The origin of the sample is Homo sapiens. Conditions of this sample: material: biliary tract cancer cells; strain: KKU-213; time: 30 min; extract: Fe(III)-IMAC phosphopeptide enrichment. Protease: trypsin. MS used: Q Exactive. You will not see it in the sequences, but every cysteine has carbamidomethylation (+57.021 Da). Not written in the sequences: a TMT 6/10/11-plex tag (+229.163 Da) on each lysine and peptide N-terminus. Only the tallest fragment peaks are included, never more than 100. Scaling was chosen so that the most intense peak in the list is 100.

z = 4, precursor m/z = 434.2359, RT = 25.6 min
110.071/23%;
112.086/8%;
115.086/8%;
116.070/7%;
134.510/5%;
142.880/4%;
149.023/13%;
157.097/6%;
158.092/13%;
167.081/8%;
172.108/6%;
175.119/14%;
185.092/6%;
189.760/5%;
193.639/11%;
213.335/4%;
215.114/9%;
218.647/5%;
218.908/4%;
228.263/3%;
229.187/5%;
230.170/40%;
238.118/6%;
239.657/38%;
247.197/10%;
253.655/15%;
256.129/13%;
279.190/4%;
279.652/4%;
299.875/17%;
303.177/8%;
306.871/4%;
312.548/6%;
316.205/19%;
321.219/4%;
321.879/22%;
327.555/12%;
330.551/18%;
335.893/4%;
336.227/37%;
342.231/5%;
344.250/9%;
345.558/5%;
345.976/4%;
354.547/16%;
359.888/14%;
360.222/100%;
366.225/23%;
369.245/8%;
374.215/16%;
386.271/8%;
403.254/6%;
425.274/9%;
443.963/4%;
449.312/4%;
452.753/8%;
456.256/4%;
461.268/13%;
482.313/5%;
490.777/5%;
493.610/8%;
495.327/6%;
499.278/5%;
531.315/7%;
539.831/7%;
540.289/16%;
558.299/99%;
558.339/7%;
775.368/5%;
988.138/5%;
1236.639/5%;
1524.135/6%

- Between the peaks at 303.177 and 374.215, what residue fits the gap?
  The observed gap, 71.038, agrees with the residue mass of alanine (A), 71.037.

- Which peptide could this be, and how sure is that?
  RHKT(+79.97)DPSAAGR
Probability correct: 0.99

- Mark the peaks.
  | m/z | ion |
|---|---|
| 110.071 | H immonium |
| 112.086 | R-NH3 immonium |
| 158.092 | y1-NH3 |
| 175.119 | y1 |
| 193.639 | b1++ |
| 215.114 | y2-NH3 |
| 230.170 | cleaved tag |
| 238.118 | internal-PSA-H2O |
| 253.655 | b2-NH3++ |
| 256.129 | internal-PSA |
| 279.652 | y6++ |
| 303.177 | y3 |
| 374.215 | y4 |
| 386.271 | b1 |
| 482.313 | b4-H3PO4++ |
| 539.831 | b5-H3PO4++ |
| 540.289 | y6-H2O |
| 558.299 | y6 |

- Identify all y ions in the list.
  y1, y3, y4 and y6.

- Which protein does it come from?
  E1A-binding protein p400 (EP400, Q96L91), residues 2291 to 2301.